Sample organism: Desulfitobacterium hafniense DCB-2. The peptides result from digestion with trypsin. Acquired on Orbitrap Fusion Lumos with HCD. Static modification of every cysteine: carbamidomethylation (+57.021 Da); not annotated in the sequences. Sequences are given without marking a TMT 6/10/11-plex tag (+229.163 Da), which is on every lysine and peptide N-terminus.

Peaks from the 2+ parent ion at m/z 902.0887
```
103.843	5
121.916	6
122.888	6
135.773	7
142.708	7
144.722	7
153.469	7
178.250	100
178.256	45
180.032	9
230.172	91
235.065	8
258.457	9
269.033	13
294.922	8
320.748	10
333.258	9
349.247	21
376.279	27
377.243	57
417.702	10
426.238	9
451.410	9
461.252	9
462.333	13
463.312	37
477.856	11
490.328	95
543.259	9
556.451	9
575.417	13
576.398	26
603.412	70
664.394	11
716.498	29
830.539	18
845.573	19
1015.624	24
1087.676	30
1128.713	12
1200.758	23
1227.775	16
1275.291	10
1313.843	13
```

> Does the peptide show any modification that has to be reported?
Modifications to report: none.

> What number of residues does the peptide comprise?
12 residues long.

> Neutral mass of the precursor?
Subtract 1.00728 from the m/z and multiply the result by 2: 1802.163 Da.

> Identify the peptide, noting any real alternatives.
FLILNQGLVLSK
Match probability: 99%

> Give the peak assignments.
| m/z | ion |
|---|---|
| 230.172 | tag ion |
| 349.247 | a1 |
| 376.279 | y1 |
| 377.243 | b1 |
| 462.333 | a2 |
| 463.312 | y2 |
| 490.328 | b2 |
| 575.417 | a3 |
| 576.398 | y3 |
| 603.412 | b3 |
| 716.498 | b4 |
| 830.539 | b5 |
| 845.573 | y6 |
| 1015.624 | b7 |
| 1087.676 | y8 |
| 1128.713 | b8 |
| 1200.758 | y9 |
| 1227.775 | b9 |
| 1313.843 | y10 |

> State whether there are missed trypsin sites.
Zero.

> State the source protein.
Stage 0 sporulation protein A homolog (Dhaf_1005, B8FYH8), residues 165 to 176.

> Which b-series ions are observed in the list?
b1, b2, b3, b4, b5, b7, b8 and b9.